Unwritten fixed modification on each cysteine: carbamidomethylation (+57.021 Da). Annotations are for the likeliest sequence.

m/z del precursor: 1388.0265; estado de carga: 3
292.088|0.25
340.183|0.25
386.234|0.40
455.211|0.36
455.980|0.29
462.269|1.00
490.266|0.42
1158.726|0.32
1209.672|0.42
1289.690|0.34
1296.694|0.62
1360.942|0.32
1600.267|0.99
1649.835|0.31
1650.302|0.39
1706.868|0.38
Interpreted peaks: 386.234 [y_4] | 455.211 [int. PIED] | 490.266 [b_5-H2O] | 1209.672 [y_13] | 1296.694 [y_14]
Interpretation: EPAPIEDIVDAYCLLNLGDSITTDHISPAGNIAVNSPAAK
Chance of being right: 0.60
Close rivals: none

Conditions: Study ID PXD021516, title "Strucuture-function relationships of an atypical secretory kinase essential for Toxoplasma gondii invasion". Sample origin: Toxoplasma gondii GT1. Proteins were cut into peptides with trypsin. Tandem mass spectra were obtained on Q Exactive Plus.